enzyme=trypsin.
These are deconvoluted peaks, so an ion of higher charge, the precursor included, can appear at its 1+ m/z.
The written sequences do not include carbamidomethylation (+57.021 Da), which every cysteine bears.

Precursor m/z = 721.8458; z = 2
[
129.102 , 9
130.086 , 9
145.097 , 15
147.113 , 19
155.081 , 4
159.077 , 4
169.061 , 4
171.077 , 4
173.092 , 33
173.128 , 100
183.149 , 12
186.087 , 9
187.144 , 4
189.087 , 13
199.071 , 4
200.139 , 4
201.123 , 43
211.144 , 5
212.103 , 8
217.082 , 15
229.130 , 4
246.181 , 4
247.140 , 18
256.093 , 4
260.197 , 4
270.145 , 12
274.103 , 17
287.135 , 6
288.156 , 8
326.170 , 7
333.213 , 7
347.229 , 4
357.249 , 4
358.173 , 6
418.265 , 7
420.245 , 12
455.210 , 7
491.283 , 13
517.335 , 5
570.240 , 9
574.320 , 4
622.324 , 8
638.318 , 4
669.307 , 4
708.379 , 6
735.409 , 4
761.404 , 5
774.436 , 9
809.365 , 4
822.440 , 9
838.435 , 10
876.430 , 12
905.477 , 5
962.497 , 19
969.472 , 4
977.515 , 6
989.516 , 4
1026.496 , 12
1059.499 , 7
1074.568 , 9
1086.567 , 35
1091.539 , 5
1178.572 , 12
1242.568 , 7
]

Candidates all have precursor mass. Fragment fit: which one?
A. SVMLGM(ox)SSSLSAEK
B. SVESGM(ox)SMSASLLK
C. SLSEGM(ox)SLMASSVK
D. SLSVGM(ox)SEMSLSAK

SLSEGM(ox)SLMASSVK, labeled C. Matched b and y ion counts: 2 for A, 2 for B, 13 for C and 5 for D.

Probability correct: 0.98
Fragment ions: 173.13 [a2] | 201.12 [b2] | 147.11 [y1] | 962.50 [y10-CH4SO] | 274.10 [internal-SEG] | 491.28 [y5] | 1178.57 [y12-CH4SO] | 420.25 [y4] | 270.15 [b3-H2O] | 1026.50 [y10] | 130.09 [y1-NH3] | 129.10 [y1-H2O] | 822.44 [y8] | 622.32 [y6] | 288.16 [b3] | 333.21 [y3] | 1242.57 [y12] | 1091.54 [y11-CH4SO] | 905.48 [y9-CH4SO] | 246.18 [y2] | 969.47 [y9] | 256.09 [internal-SEG-H2O] | 735.41 [y7]